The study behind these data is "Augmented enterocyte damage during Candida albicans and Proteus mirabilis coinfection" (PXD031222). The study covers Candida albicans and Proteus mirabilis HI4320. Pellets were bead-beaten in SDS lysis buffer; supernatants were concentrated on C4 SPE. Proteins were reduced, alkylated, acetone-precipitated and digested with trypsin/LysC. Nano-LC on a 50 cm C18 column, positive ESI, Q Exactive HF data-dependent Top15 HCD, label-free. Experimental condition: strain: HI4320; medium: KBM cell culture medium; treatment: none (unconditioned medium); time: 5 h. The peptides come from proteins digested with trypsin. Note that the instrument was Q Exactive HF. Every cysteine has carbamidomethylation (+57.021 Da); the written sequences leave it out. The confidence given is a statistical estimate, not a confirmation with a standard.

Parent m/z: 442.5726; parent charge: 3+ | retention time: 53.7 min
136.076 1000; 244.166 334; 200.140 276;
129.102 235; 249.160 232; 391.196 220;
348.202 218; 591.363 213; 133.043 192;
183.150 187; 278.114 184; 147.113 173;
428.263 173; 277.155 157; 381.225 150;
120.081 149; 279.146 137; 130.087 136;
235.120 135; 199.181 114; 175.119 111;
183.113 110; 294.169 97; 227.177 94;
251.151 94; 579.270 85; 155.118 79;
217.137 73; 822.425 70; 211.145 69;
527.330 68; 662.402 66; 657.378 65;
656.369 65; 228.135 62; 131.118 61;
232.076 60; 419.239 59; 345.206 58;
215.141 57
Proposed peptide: LYNLCAPIHPK
Certainty: near certain
Formula: C61H96N16O15S; Theoretical neutral mass: 1324.6962 Da; Precursor mass error: -0.2 ppm; Share of listed intensity explained: 74%; Cleavages seen: 8 of 10; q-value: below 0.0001; Taxon: Proteus mirabilis; Order not fixed by the main ion series: L1-Y2, P7-I8
Explained peaks: y1 (147.113) | y2 (244.166) | y3 (381.225) | y5 (591.363) | y6 (662.402) | y7 (822.425) | b2 (277.155) | b3 (391.196) | y1-18 (129.102) | y1-17 (130.087) | a2 (249.160) | int PI-28 (183.150) | int NL-28 (200.140) | int PI (211.145) | int NL (228.135) | int CA (232.076) | int HP (235.120) | int IH (251.151) | int YN (278.114) | int PIH (348.202) | int APIH (419.239) | C(cam) immonium (133.043) | Y immonium (136.076)